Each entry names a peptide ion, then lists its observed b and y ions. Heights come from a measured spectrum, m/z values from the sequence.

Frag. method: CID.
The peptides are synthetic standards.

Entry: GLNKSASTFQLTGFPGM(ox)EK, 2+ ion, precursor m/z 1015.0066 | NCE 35
413.2507 0.04 <b4>
423.1908 0.02 <y3>
480.2122 0.03 <y4>
500.2827 0.04 <b5>
562.2762 0.01 <y10++>
571.3198 0.12 <b6>
577.2650 0.65 <y5>
653.3435 0.02 <b13++>
658.3519 0.06 <b7>
724.3334 0.14 <y6>
726.8777 0.01 <b14++>
729.8503 0.02 <y13++>
759.3995 0.06 <b8>
765.3689 0.02 <y14++>
781.3549 0.36 <y7>
803.9149 0.03 <b16++>
872.9324 0.10 <y16++>
877.4326 0.02 <b17++>
882.4026 0.35 <y8>
906.4680 0.16 <b9>
929.9538 0.09 <y17++>
941.9538 0.09 <b18++>
986.4958 0.12 <y18++>
995.4866 0.27 <y9>
1034.5265 0.10 <b10>
1123.5452 0.18 <y10>
1147.6106 0.24 <b11>
1248.6583 0.28 <b12>
1270.6136 0.29 <y11>
1305.6797 0.12 <b13>
1371.6613 0.22 <y12>
1452.7482 1.00 <b14>
1458.6934 0.31 <y13>
1529.7305 0.20 <y14>
1549.8009 0.03 <b15>
1606.8224 0.03 <b16>
1616.7625 0.31 <y15>
1744.8574 0.01 <y16>
1753.8578 0.03 <b17>
1882.9004 0.02 <b18>

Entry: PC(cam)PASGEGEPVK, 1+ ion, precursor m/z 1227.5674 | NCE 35
426.1806 0.06 <b4>
513.2126 0.02 <b5>
529.2980 0.14 <y5>
658.3406 0.04 <y6>
699.2767 0.14 <b7>
715.3621 0.11 <y7>
756.2981 0.04 <b8>
802.3941 0.16 <y8>
873.4312 0.02 <y9>
885.3407 0.73 <b9>
970.4840 1.00 <y10>
982.3935 0.06 <b10>
1081.4619 0.31 <b11>
1130.5146 0.08 <y11>

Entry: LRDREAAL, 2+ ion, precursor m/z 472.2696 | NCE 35
203.1390 0.03 <y2>
270.1924 0.04 <b2>
271.1639 0.03 <b4++>
335.6852 0.11 <b5++>
371.2037 0.07 <b6++>
385.2194 0.14 <b3>
406.7223 0.10 <b7++>
415.7276 1.00 <y7++>
559.3198 0.13 <y5>
674.3468 0.11 <y6>

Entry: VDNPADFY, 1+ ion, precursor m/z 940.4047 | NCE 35
329.1456 0.01 <b3>
497.2354 0.04 <b5>
612.2624 0.66 <b6>
726.3093 0.09 <y6>
759.3308 1.00 <b7>